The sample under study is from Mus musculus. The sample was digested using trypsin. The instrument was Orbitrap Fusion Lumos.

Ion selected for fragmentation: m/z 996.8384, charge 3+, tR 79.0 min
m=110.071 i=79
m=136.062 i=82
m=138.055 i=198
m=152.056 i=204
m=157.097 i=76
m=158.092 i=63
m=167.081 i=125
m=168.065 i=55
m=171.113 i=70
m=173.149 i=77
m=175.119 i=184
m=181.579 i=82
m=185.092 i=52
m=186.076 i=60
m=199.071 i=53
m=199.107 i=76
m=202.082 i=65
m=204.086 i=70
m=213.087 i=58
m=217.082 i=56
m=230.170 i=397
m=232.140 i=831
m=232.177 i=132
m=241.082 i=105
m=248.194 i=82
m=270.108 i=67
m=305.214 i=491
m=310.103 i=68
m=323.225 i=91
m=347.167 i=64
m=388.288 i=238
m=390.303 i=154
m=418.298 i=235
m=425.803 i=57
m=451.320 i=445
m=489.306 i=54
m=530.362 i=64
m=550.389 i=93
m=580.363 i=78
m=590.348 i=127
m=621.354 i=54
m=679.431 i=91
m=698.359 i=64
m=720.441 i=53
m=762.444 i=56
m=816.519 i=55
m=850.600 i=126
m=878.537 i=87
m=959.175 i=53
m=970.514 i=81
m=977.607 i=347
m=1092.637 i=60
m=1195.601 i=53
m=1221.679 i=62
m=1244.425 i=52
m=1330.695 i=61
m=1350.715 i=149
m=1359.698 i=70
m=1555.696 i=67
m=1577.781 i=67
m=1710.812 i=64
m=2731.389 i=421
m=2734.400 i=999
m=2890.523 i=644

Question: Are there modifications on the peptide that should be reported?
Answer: Yes, record a TMTpro tag on the N-terminus, a TMTpro tag on K2, phosphorylation on S4 and a TMTpro tag on K14.

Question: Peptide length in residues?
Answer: Residue count: 17.

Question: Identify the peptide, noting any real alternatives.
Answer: [TMTpro]-LK[TMTpro]FS[Phospho]DDEDEEDVVK[TMTpro]DGR
Confidence: 99%
Runners-up: none close

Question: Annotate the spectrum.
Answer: 232.140 is y(2); 305.214 is intact tag; 977.607 is y(6); 418.298 is b(1); 175.119 is y(1); 390.303 is a(1); 1350.715 is y(9); 850.600 is b(2); 878.537 is y(5); 347.167 is y(3); 158.092 is y(1)-17; 1221.679 is y(8); 1092.637 is y(7); 425.803 is b(2)(2+); 762.444 is y(4)-17; 489.306 is y(6)(2+)

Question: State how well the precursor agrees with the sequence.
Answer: The m/z should be 996.8388 in theory, so the error is -0.4 ppm.

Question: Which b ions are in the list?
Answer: b1 and b2.